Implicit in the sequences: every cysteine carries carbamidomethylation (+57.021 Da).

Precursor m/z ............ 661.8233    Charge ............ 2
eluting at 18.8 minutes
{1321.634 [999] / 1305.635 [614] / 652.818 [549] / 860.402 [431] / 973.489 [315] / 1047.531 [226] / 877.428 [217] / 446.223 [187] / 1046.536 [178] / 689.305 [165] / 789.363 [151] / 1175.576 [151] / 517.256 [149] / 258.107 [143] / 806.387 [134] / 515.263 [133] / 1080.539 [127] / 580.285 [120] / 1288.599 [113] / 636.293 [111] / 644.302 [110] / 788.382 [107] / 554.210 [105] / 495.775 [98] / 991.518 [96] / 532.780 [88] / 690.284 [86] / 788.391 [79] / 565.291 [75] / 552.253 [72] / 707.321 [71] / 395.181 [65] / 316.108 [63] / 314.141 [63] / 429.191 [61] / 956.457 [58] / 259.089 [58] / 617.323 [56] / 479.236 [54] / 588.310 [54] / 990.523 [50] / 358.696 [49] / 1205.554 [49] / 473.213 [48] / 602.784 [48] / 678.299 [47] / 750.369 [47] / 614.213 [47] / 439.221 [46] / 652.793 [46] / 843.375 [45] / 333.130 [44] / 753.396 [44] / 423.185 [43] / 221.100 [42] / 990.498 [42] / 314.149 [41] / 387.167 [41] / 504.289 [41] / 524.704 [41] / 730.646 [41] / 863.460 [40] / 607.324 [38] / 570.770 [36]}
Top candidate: QNAQQHVALGQE
Probability: 99%
Mods: none; Mass error: -4.1 ppm; Explained intensity: 50%; Backbone bonds with an ion: 9 of 11; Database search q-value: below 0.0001; Source protein: Parvulin-like PPIase (CCNA_01971, A0A0H3C975); Protein's organism: Caulobacter vibrioides; Measured neutral mass: 1321.632 Da; Termini: one end was not made by the enzyme; Order not shown by the fragments: Q1-N2
Annotation: {"y4": 446.223, "y5": 517.256, "y7": 753.396, "y10": 1080.539, "b3": 314.149, "b6": 707.321, "b7": 806.387, "b8": 877.428, "b8(2+)": 439.221, "b9": 990.523, "b10": 1047.531, "b11": 1175.576, "b11(2+)": 588.310, "y2-18": 258.107, "y2-17": 259.089, "y3-17": 316.108, "y4-17": 429.191, "b5-18": 552.253, "b6-18": 689.305, "b6-17": 690.284, "b7-18": 788.382, "b7-17": 789.363, "b7-17(2+)": 395.181, "b8-17": 860.402, "b9-17": 973.489, "b10-18(2+)": 515.263, "precursor-18(2+)": 652.818}

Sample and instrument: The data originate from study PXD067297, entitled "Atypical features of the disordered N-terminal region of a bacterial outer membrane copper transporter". Sample: Caulobacter vibrioides NA1000. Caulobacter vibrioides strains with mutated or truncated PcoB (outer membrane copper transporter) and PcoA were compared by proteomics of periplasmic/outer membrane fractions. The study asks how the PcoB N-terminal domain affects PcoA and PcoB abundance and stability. Experimental condition: strain: NA1000; medium: PYE. Peptides were produced with trypsin as the protease. What were the spectra measured on? timsTOF Pro.